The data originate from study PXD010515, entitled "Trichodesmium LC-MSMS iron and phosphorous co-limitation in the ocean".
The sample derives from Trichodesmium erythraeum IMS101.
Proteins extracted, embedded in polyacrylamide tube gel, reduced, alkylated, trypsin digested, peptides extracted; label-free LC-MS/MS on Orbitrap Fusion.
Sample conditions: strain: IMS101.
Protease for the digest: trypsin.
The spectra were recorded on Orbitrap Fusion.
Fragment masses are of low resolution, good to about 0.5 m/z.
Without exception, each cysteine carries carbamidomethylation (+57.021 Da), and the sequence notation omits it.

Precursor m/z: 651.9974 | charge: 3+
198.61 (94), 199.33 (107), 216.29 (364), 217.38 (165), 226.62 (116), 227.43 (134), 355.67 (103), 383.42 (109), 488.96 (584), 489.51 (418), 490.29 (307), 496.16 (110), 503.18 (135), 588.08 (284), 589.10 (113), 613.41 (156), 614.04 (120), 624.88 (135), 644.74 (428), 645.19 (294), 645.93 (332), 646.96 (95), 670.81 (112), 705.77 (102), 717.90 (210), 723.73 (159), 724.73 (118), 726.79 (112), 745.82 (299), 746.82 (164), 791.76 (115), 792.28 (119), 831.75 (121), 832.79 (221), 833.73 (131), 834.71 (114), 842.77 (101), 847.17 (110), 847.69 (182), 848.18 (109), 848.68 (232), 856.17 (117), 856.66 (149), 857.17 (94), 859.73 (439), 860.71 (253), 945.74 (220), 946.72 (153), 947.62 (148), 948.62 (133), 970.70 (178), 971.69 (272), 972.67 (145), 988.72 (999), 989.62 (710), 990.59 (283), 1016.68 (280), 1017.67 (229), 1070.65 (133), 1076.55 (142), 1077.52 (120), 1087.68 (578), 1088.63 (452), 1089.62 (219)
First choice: EIELEDHVEN[Deamidated]TGVSLIR
Reliability: 0.85
Also possible: none found
PTMs: deamidation on N10
Molecular formula: C83H136N22O32
Precursor mass error: +0.6 ppm
Share of listed intensity explained: 10%
Bonds covered: 5 of 16
Source protein: Chaperonin GroEL 2 (groEL2, Q10WQ4)
Protein positions: 58-74
Protein's organism: Trichodesmium erythraeum
Neutral mass: 1952.970 Da
Residues the ladder does not order: E1-I2, L4-D6, H7-N10, G12-R17
Peak annotations: y3-H2O 383.42, y11++ 613.41, y6 644.74, y7 745.82, y7 M+1 746.82, y14++ 792.28, y15++ 856.66